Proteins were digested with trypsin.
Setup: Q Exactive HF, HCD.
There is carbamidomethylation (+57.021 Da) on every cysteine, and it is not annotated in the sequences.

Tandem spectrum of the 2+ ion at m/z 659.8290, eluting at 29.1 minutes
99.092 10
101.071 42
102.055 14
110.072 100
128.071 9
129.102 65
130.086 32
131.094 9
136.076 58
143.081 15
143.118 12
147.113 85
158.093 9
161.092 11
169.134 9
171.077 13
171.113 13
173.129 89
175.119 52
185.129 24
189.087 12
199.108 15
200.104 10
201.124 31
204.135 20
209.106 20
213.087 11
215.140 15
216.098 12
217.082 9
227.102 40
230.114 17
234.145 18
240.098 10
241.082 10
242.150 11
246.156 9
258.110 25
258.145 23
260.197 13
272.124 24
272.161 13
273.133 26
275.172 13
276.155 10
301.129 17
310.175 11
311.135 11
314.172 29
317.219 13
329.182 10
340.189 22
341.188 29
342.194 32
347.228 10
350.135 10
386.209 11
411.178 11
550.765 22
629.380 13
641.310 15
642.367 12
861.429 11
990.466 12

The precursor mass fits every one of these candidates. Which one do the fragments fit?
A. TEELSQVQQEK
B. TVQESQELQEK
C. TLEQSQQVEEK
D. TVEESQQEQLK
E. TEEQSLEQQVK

TVQESQELQEK, listed as B. Matched b and y ions by option: 2 for A, 6 for B, 3 for C, 3 for D and 1 for E.

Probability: 99%
Identified fragments:
101.071  imm Q
102.055  imm E
129.102  y1-H2O
130.086  y1-NH3
147.113  y1
173.129  a2
201.124  b2
258.145  y2-H2O
276.155  y2
329.182  b3
550.765  y9-H2O++
861.429  y7
990.466  y8